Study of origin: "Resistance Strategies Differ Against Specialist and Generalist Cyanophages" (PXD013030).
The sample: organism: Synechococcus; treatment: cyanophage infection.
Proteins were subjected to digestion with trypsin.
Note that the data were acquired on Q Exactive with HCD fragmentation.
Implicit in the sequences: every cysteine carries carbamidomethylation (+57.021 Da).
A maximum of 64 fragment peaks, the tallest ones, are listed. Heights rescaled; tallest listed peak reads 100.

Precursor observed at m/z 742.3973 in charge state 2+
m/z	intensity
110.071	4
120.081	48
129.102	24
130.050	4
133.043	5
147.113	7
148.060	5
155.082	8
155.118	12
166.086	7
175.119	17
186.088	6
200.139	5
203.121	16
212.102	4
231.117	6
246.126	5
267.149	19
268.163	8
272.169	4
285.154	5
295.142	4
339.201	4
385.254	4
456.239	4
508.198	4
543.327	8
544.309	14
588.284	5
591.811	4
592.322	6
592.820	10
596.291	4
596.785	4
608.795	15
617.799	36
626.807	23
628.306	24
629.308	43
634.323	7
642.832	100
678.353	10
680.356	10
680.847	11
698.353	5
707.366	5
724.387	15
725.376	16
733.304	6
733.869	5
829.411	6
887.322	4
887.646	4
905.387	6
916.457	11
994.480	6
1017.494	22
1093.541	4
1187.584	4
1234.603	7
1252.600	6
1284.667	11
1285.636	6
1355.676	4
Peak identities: y1 +R at 175.119, y3 +PL at 385.254, y5 +SA at 543.327, y8 +GND at 829.411, y9 +S at 916.457, y10 +T at 1017.494, y12 +GI at 1187.584, y13 +P at 1284.667, y13 2+ at 642.832, y14 +A at 1355.676, y14 2+ at 678.353, b2 +KA at 200.139, y13-NH3 2+ at 634.323, p-NH3 2+ at 733.869, internal PGI at 268.163, internal APGI at 339.201
Suggested sequence: KAPGITSGNDSAPLR (confidence 99%)
PTMs: none | Chemical formula: C62H106N20O22 | Calculated mass: 1482.7791 Da | Precursor mass error: +0.7 ppm | Share of listed intensity explained: 31% | Backbone bonds with an ion: 9 of 14 | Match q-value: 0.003 | Neutral mass: 1482.780 Da | Specificity: one end was not made by the enzyme